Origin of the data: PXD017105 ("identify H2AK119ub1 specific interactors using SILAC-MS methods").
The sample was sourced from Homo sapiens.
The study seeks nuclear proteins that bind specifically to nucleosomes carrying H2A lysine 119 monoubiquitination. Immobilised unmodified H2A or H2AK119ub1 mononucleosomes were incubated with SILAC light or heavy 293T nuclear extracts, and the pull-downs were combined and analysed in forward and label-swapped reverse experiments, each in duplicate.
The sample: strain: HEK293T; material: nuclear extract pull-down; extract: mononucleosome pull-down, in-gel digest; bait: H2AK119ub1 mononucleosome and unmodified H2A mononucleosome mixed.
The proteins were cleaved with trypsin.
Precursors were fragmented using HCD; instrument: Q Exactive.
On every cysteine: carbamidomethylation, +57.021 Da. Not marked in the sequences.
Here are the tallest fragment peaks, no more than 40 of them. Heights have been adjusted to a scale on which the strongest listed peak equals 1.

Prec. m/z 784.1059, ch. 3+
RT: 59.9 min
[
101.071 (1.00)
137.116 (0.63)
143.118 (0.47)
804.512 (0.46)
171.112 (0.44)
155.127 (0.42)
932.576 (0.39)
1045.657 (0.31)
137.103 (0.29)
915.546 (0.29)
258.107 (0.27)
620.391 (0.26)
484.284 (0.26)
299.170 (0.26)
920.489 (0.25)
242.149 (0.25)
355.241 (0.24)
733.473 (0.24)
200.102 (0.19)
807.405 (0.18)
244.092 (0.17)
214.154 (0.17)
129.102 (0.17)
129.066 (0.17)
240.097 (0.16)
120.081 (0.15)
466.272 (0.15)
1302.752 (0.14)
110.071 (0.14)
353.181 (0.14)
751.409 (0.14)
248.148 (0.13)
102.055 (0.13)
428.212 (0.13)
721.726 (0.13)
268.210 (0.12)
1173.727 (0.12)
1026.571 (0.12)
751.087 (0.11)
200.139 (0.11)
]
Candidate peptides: {"VAQEK(+8)DQLQEQLQALK(+8)ESLK(+8)": "99%"}
Modifications: a heavy SILAC label on K5, a heavy SILAC label on K16 and a heavy SILAC label on K20 | Elemental formula: C82[13C]18H172N22[15N]6O35 | Calculated monoisotopic mass: 2349.2966 Da | Mass error: -0.3 ppm | Organism: Homo sapiens | Residues whose order the peaks leave open: V1-A2, K5-Q7, E10-Q11
Peak annotations:
155.127  y1+
268.210  y2+
355.241  y3+
484.284  y4+
620.391  y5+
733.473  y6+
804.512  y7+
932.576  y8+
1045.657  y9+
1302.752  y11+
1026.571  y17++
171.112  b2+
299.170  b3+
428.212  b4+
807.405  b7+
920.489  b8+
137.116  y1-H2O+
466.272  y4-H2O+
915.546  y8-NH3+
143.118  a2+
200.102  internal AQ
214.154  internal QL-CO
240.097  internal QE-H2O
242.149  internal QL
244.092  internal DQ
258.107  internal QE
101.071  immonium Q
102.055  immonium E